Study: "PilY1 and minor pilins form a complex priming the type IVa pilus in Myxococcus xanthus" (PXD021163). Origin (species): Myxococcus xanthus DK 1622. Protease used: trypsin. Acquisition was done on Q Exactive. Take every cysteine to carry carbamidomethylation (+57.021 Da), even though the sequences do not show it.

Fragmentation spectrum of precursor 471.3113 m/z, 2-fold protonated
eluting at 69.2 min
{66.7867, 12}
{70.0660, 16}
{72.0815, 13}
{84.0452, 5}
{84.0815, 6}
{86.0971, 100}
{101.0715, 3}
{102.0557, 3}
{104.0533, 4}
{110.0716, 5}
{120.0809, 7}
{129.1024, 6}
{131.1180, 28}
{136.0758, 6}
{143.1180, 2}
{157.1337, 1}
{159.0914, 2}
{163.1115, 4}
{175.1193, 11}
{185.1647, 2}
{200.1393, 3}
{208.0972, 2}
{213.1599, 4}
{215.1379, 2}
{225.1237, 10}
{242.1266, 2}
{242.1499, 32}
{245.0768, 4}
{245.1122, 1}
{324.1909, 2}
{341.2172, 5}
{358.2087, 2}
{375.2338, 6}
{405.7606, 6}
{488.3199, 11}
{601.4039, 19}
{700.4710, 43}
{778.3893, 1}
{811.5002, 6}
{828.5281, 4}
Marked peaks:
72.0815: immonium V
84.0452: immonium Q-17
86.0971: immonium L/I
101.0715: immonium Q
175.1193: y1
185.1647: VL-28 internal
213.1599: VL internal
225.1237: b2-17
242.1499: b2
324.1909: b3-17
341.2172: b3
358.2087: y3-17
375.2338: y3
405.7606: y7-18^2
488.3199: y4
601.4039: y5
700.4710: y6
811.5002: y7-17
828.5281: y7
Call: LQVLLSLR (prob. 99%)
Modified residues: none; Chemical formula: C43H80N12O11; Calculated mass: 940.6070 Da; Matched intensity: 71%; Backbone bonds with an ion: 6 of 7; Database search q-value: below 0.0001; From protein: Malto-oligosyltrehalose trehalohydrolase (treZ, Q1DEW3); Location: 562-569; Organism: Myxococcus xanthus